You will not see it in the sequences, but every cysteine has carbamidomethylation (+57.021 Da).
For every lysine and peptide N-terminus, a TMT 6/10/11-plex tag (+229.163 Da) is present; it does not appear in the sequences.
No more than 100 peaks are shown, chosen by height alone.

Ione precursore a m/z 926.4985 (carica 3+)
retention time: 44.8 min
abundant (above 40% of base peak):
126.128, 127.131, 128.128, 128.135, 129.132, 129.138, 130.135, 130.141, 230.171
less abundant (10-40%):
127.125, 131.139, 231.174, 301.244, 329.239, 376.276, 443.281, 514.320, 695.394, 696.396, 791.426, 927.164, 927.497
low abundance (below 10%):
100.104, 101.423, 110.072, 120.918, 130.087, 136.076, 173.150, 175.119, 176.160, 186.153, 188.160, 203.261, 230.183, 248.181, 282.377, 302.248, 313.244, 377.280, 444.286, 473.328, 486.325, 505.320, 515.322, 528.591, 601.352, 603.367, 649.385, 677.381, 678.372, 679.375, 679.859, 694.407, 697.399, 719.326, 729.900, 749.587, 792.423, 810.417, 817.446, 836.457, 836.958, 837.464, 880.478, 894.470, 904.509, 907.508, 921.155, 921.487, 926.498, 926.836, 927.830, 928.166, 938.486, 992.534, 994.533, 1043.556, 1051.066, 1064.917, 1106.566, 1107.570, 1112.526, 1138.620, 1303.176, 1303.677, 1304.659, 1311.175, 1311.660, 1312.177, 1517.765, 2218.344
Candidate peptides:
- VNAYNLSDNVYKQDW[Trp->Kynurenin]EK (high, 90%)
Modifications: oxidation to kynurenine on W15
Monoisotopic mass: 2776.4640 Da
Matched intensity: 86%
Cleavages seen: 13 of 16
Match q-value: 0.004
Source protein: Nebulin (Neb, A0A571BF58)
Residues: 546-562
Species: Mus musculus
Fragment assignments:
126.13: reporter
127.13: reporter
127.13: reporter
128.13: reporter
128.14: reporter
129.13: reporter
129.14: reporter
130.14: reporter
130.14: reporter
131.14: reporter
136.08: Y immonium
230.17: intact tag
231.17: intact tag isotope
301.24: a(1)
302.25: a(1) isotope
329.24: b(1)
376.28: y(1)
377.28: y(1) isotope
443.28: b(2)
444.29: b(2) isotope
486.33: a(3)
505.32: y(2)
514.32: b(3)
515.32: b(3) isotope
601.35: internal KQD
649.39: a(4)
677.38: b(4)
678.37: y(3)-NH3
679.38: y(3)-NH3 isotope
695.39: y(3)
696.40: y(3) isotope
697.40: y(3) 2nd isotope
729.90: y(7)^2+
791.43: b(5)
792.42: b(5) isotope
810.42: y(4)
836.46: y(9)^2+
836.96: y(9)^2+ isotope
837.46: y(9)^2+ 2nd isotope
904.51: b(6)
926.50: precursor^3+
926.84: precursor^3+ isotope
927.16: precursor^3+ 2nd isotope
927.50: precursor^3+ 3rd isotope
938.49: y(5)
1106.57: b(8)

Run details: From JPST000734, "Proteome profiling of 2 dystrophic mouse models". Sample: Mus musculus. Sample conditions: strain: C57BL/6 background; material: tibialis anterior muscle; health: mixed: healthy and Duchenne muscular dystrophy models; time: 80 weeks of age; multiplexed genotypes: wild type, mdx, mdx52 (3 mice each); fraction: IEF fraction 59. Protease: trypsin. The instrument was Q Exactive, and the fragmentation method was HCD.